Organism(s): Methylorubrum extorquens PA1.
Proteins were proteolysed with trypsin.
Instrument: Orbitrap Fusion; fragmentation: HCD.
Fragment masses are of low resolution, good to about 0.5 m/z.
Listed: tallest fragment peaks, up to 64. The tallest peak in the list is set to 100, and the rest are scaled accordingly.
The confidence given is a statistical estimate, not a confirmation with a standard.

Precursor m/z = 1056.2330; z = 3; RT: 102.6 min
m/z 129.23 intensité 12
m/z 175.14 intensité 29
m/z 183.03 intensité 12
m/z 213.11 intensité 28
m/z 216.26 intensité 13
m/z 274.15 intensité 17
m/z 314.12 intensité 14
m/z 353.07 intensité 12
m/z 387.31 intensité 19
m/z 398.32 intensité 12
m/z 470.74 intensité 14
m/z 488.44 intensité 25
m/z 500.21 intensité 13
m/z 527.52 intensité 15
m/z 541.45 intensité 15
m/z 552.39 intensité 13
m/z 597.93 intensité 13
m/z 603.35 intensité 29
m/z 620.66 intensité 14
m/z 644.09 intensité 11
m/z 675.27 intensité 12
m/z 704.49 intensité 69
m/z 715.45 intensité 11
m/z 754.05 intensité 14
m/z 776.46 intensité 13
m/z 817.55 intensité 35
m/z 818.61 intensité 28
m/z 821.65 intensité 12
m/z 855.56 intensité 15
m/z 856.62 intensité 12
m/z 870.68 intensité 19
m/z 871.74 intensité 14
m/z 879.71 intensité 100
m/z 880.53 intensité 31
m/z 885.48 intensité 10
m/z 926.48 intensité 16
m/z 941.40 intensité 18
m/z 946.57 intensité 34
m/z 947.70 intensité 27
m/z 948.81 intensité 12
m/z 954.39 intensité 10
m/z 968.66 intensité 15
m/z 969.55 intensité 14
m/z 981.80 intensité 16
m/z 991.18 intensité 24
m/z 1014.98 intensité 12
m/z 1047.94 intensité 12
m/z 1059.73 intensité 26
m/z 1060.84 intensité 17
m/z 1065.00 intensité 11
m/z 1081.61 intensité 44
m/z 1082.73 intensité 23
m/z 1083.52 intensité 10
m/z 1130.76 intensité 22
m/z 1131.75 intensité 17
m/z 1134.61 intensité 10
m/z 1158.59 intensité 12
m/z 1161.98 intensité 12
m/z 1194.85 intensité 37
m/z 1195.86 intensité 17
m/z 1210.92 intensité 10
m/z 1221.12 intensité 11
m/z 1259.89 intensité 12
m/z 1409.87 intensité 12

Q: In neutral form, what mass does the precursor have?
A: It is 3165.677 Da, since (m/z − 1.00728) × 3 gives that value.

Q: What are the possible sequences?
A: KLGVNLDDLLISQPDTGEQALEITDTLVR
Posterior probability: 0.98

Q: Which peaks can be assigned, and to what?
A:
| m/z | ion |
|---|---|
| 879.71 | y16++ |
| 704.49 | y6 |
| 1081.61 | b10 |
| 1194.85 | b11 |
| 817.55 | y7 |
| 946.57 | y8 |
| 603.35 | y5 |
| 175.14 | y1 |
| 1059.73 | y9 |
| 488.44 | y4 |
| 1082.73 | b10 iso1 |
| 1130.76 | y10 |
| 870.68 | y16-H2O++ |
| 387.31 | y3 |
| 1131.75 | y10 iso1 |
| 1060.84 | y9 iso1 |
| 1195.86 | b11 iso1 |
| 274.15 | y2 |
| 541.45 | b10++ |
| 968.66 | b9 |
| 855.56 | b8 |
| 754.05 | b14++ |
| 597.93 | b11++ |
| 1409.87 | b13 |
| 398.32 | b4 |

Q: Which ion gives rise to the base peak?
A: The m/z 879.71 peak is y16++, meaning the last 16 residues (PDTGEQALEITDTLVR), charge 2+.

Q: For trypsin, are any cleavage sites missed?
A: Cleavage did not occur after K1; the total is 1.

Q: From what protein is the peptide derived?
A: Protein RecA (recA, A0A1S1P431), residues 122 to 150.

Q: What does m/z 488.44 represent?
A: For m/z 488.44, the assignment is y4: the last 4 residues (TLVR), charge 1+.